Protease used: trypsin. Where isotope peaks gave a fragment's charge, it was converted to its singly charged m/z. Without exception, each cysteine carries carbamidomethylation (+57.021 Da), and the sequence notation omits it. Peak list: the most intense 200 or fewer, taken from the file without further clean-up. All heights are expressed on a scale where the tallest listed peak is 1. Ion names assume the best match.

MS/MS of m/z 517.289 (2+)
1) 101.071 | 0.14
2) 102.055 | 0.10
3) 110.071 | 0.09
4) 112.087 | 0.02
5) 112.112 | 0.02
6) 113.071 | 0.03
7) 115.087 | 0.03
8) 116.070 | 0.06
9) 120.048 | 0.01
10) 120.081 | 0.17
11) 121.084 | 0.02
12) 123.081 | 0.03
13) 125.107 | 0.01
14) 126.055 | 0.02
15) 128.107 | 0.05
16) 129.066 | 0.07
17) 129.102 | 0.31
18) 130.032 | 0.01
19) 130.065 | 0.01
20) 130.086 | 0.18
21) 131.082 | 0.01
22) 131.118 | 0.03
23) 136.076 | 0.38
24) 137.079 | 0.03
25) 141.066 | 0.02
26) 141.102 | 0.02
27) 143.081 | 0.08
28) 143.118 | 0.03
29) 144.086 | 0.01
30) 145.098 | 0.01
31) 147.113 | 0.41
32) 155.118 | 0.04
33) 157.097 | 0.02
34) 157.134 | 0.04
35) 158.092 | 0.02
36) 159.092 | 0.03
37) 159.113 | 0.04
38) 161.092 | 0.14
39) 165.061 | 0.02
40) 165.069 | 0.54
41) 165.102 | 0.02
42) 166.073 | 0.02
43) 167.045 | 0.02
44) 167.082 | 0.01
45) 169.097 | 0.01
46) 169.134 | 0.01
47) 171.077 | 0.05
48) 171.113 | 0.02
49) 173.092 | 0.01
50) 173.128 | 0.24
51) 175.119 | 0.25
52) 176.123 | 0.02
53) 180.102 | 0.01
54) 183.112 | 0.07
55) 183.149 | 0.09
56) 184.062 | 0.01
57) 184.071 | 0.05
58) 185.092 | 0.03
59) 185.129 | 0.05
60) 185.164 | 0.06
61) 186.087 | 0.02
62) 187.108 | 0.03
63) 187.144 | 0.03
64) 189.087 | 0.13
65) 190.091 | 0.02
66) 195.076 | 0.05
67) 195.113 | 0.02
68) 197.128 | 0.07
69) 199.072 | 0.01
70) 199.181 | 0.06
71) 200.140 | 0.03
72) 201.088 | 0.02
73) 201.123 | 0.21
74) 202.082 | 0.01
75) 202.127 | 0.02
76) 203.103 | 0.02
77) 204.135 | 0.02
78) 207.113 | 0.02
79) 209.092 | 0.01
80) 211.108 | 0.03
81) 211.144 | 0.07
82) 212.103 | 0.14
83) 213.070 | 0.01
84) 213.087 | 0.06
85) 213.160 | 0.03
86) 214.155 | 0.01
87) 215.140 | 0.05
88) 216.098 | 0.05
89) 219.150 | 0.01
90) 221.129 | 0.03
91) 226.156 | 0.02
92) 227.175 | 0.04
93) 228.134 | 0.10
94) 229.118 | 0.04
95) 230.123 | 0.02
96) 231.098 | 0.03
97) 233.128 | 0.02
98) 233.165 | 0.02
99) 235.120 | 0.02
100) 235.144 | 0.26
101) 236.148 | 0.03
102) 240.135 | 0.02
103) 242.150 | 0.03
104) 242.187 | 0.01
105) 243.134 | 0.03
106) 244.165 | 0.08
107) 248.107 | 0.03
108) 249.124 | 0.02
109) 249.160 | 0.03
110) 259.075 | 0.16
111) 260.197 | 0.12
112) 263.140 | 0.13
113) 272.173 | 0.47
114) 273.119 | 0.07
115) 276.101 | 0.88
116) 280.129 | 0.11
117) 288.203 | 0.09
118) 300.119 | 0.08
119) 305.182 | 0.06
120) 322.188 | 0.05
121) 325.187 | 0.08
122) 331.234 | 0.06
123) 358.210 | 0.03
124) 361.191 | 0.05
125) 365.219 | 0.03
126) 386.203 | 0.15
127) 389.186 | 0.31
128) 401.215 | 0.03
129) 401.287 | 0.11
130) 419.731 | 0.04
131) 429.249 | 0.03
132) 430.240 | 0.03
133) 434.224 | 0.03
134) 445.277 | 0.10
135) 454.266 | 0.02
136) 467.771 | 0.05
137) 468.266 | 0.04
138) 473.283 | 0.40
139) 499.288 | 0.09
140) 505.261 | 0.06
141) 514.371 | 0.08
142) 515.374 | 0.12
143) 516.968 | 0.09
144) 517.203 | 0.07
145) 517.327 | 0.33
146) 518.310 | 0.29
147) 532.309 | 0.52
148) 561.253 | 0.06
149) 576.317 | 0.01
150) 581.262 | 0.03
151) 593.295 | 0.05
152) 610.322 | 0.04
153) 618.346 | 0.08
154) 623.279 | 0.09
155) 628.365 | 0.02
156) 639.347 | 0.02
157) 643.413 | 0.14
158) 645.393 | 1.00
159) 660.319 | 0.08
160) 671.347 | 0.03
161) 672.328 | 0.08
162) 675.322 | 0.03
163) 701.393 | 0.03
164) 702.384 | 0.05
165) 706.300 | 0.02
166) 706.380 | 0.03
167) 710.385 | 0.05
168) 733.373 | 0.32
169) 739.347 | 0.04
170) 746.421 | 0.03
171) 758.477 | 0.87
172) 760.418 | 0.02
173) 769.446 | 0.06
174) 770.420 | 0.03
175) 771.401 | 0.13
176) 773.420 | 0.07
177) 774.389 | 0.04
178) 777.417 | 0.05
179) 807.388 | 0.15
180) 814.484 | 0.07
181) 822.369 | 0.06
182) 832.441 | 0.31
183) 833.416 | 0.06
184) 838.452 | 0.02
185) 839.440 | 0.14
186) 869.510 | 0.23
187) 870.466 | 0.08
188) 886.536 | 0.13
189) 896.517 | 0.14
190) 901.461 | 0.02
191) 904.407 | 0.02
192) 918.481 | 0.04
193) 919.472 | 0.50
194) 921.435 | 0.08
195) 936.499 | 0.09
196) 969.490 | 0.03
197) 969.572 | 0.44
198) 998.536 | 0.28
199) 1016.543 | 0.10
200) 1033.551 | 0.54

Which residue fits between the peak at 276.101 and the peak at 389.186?
A residue mass of 113.084, that of leucine or isoleucine (L/I), matches the observed gap of 113.085.

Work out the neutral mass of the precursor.
1032.563 Da, which is the difference m/z − 1.00728 multiplied by 2.

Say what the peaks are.
y1 (147.11) | y2 (260.20) | y3 (331.23) | y4 (445.28) | y5 (532.31) | y6 (645.39) | y7 (758.48) | y8 (886.54) | b2 (276.10) | b3 (389.19) | b7 (774.39) | y1-H2O (129.10) | y1-NH3 (130.09) | y2-H2O (242.19) | y6-NH3 (628.37) | y8-NH3 (869.51) | b2-CH4SO (212.10) | b2-NH3 (259.08) | b3-CH4SO (325.19) | b6-CH4SO (639.35) | b7-CH4SO (710.39) | a1 (120.05) | a2 (248.11) | a3 (361.19) | int. SNA (273.12) | int. LSNA (386.20) | Q immonium (101.07)

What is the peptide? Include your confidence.
M(ox)QILSNALK
Confidence: 99%
Alternatives: nothing close

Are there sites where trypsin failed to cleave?
No missed sites.

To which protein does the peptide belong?
Protein argonaute 4 (LOC104224021, A0A1U7W9I6, Nicotiana sylvestris), residues 424 to 432; number of other genes with the same peptide: 3.

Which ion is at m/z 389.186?
The annotation at m/z 389.186 is b3, which stands for the first 3 residues (MQI), charge 1+.

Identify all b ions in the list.
b2, b3 and b7.